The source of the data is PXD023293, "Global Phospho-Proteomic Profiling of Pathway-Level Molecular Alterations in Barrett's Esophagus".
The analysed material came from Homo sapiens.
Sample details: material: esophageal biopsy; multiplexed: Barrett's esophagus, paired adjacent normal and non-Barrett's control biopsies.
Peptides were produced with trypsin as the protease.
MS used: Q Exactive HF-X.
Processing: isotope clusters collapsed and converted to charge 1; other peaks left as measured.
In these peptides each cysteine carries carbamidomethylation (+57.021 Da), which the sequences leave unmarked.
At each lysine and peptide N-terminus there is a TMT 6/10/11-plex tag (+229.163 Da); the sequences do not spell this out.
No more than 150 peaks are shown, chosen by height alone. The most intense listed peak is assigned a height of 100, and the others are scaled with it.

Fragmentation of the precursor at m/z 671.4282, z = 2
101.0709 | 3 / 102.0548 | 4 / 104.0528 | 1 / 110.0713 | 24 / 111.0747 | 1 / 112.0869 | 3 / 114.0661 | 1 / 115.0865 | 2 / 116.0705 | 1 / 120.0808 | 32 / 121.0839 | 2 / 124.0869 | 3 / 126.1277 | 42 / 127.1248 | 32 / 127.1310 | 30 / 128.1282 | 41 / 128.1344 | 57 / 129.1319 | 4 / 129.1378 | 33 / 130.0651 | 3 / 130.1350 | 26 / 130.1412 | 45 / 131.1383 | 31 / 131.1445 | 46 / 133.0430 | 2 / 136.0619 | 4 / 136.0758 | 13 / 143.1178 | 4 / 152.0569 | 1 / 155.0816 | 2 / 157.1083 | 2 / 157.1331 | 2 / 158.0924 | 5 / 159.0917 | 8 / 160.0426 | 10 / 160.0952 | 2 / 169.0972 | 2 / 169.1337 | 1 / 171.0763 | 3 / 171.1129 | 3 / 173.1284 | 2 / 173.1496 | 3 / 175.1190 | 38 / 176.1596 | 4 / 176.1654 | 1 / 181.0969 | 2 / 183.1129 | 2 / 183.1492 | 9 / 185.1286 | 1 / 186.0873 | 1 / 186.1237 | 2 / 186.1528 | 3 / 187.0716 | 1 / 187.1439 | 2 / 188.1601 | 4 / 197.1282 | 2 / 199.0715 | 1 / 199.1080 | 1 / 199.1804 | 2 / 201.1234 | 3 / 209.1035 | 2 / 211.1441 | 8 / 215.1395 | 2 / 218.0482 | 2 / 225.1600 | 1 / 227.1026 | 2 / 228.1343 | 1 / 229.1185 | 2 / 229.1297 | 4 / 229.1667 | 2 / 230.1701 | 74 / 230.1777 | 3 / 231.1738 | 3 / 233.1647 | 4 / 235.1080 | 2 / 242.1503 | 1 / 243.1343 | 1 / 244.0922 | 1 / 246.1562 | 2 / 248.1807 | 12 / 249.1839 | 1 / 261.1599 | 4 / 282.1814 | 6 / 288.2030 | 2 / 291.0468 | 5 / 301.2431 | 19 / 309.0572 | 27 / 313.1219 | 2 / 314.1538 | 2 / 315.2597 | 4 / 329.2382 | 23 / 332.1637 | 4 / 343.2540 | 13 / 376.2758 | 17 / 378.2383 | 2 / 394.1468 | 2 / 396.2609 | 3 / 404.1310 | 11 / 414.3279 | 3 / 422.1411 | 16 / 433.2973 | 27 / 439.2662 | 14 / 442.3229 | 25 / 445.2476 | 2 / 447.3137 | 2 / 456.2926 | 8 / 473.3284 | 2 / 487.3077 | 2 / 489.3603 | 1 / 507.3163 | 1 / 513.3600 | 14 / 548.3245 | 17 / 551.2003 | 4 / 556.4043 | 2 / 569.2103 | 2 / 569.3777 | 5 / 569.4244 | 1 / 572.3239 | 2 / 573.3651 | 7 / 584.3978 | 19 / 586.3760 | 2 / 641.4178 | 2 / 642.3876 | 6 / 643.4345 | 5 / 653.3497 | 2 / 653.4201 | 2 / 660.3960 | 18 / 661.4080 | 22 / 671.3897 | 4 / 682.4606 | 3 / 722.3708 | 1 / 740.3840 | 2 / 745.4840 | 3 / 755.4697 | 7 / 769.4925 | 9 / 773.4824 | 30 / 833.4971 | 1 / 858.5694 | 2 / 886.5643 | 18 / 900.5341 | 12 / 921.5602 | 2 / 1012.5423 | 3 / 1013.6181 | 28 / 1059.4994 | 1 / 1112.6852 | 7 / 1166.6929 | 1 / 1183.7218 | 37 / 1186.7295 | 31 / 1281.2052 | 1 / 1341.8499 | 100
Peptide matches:
1) VLMSLLPLAR [confident]
Formula: C59[13C]4H113N14[15N]O14S
Error: +0.1 ppm
Matched intensity: 61%
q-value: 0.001
Protein's organism: Homo sapiens
Measured neutral mass: 1340.842 Da
Order not fixed by the main ion series: P7-L8
Peaks accounted for: precursor (1341.8499), intact tag (230.1701), tag reporter (128.1344), tag reporter (131.1445), tag reporter (130.1412), tag reporter (126.1277), tag reporter (128.1282), y1 (175.1190), tag reporter (129.1378), tag reporter (127.1248), tag reporter (131.1383), tag reporter (127.1310), b5 (773.4824), y9 (1013.6181), tag reporter (130.1350), b2 (442.3229), b1 (329.2382), a1 (301.2431), b6 (886.5643), b4 (660.3960), y4-NH3 (439.2662), y8 (900.5341), y7 (769.4925), y4 (456.2926), b3 (573.3651), b5-H2O (755.4697), b4-H2O (642.3876), int PLA (282.1814), y1-NH3 (158.0924), y5 (569.3777), tag reporter (129.1319), y2-NH3 (229.1297), int LMS (332.1637), a2 (414.3279), immonium R-NH3 (112.0869), intact tag iso1 (231.1738), a5 (745.4840), y6 (682.4606), int LMSL (445.2476), int LMS-H2O (314.1538), a6 (858.5694), y2 (246.1562), y1-H2O (157.1083), y9²⁺ (507.3163), immonium M (104.0528)